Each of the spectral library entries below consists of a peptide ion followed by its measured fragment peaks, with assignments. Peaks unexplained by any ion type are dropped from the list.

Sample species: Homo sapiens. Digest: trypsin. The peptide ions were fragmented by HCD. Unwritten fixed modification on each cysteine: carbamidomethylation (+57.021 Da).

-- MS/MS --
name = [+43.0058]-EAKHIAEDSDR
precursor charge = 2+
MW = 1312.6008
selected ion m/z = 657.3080
173.091/8.6 [AE-28 internal]
175.118/36.8 [y1]
201.086/6.3 [AE internal]
223.155/24.7 [HI-28 internal]
226.080/4.1 [b2-18]
251.150/15.9 [HI internal]
354.175/5.4 [b3-18]
359.167/4.0 [y3-18]
360.151/4.0 [y3-17]
372.187/13.2 [b3]
377.176/30.6 [y3]
471.716/54.0 [y8^2]
491.237/6.6 [b4-18]
492.199/15.5 [y4]
509.245/9.2 [b4]
535.764/4.5 [y9^2]
571.285/4.5 [y10^2]
621.245/23.1 [y5]
648.791/6.3 [precursor-17^2]
692.282/100.0 [y6]
787.355/4.5 [y7-18]
805.365/81.1 [y7]
942.424/50.5 [y8]
1070.520/5.9 [y9]
Certainty: confident

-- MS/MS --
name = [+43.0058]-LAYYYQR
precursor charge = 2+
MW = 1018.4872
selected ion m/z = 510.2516
84.045/3.5 [immonium Q-17]
86.097/100.0 [immonium L/I]
101.072/5.4 [immonium Q]
112.087/2.6 [immonium R-17]
129.102/83.7 [a1]
136.076/89.1 [immonium Y]
157.097/73.2 [b1]
158.092/2.2 [y1-17]
175.119/29.1 [y1]
207.114/5.4 [AY-28 internal]
228.134/34.4 [b2]
235.108/5.7 [AY internal]
286.150/10.3 [y2-17]
292.128/10.8 [YQ internal]
299.139/13.4 [YY-28 internal]
303.178/7.3 [y2]
327.133/5.4 [YY internal]
449.216/3.5 [y3-17]
466.241/22.2 [y3]
629.304/31.1 [y4]
792.367/22.8 [y5]
863.405/22.1 [y6]
Certainty: confident

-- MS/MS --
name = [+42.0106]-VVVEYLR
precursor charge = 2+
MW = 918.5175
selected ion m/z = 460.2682
114.092/14.2 [a1]
136.077/8.9 [immonium Y]
142.088/2.9 [b1]
158.093/5.5 [y1-17]
171.150/34.1 [VV-28 internal]
175.120/43.3 [y1]
199.146/11.6 [VV internal]
201.125/5.2 [VE-28 internal]
229.120/5.3 [VE internal]
241.156/34.4 [b2]
249.161/5.4 [YL-28 internal]
271.179/10.7 [y2-17]
277.158/2.6 [YL internal]
288.205/4.2 [y2]
293.115/2.2 [EY internal]
328.188/2.5 [VVE internal]
434.242/3.3 [y3-17]
451.268/39.9 [y3]
562.304/11.2 [y4-18]
580.312/100.0 [y4]
679.382/63.1 [y5]
778.452/19.9 [y6]
Certainty: confident

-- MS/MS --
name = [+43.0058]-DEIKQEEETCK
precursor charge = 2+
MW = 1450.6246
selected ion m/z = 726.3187
102.056/9.8 [immonium E]
129.102/89.4 [y1-18]
130.086/13.6 [y1-17]
133.043/10.1 [immonium C(cam)]
147.113/16.1 [y1]
159.040/11.9 [b1]
288.081/87.7 [b2]
307.143/16.7 [y2]
373.172/14.7 [a3]
401.168/17.9 [b3]
408.189/28.9 [y3]
526.238/17.9 [y8^2]
537.232/16.0 [y4]
582.778/53.4 [y9^2]
638.296/11.2 [y10-18^2]
647.297/11.5 [y10^2]
666.273/32.7 [y5]
717.808/100.0 [precursor-17^2]
795.317/35.7 [y6]
906.348/29.4 [y7-17]
923.375/63.8 [y7]
1051.475/81.4 [y8]
Certainty: confident